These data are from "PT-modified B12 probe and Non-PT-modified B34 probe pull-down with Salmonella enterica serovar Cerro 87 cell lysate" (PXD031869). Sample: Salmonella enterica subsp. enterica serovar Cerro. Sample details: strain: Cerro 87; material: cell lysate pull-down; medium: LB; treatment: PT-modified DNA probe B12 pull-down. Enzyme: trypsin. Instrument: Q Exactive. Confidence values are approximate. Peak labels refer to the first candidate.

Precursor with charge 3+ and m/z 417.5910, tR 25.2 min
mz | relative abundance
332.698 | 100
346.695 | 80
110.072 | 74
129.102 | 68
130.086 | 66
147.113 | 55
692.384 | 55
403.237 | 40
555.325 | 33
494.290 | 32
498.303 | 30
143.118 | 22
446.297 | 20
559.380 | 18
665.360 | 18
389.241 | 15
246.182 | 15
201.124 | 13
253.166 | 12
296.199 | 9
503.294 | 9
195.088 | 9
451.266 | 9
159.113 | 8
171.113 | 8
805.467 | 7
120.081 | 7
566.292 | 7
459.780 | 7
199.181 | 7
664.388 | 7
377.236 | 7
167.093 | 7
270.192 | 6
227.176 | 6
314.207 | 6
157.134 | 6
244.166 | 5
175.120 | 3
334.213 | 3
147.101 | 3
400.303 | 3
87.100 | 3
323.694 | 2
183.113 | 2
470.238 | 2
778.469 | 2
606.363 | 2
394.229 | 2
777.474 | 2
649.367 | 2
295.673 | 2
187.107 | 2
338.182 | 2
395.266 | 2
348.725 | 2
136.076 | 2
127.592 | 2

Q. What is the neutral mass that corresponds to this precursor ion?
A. 1249.751 Da = 3 × (m/z − 1.00728).

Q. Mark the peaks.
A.
mz,ion
147.113,y1
246.182,y2
446.297,y4
559.380,y5
348.725,y6++
377.236,y7++
270.192,b2
498.303,b4
555.325,b5
692.384,b6
346.695,b6++
805.467,b7
403.237,b7++
459.780,b8++
503.294,b9++
129.102,y1-H2O
130.086,y1-NH3
253.166,b2-NH3
338.182,b6-NH3++
394.229,b7-H2O++
451.266,b8-NH3++
494.290,b9-H2O++
664.388,a6
777.474,a7
159.113,int SV-CO
167.093,int GH-CO
183.113,int IS-H2O
187.107,int SV
195.088,int GH
199.181,int LI-CO
201.124,int IS
227.176,int LI
296.199,int LIS-H2O
314.207,int LIS
110.072,immonium H

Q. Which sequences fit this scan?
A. IRIDGHLISVK, 99%

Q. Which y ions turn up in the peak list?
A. y1, y2, y4, y5, y6 and y7.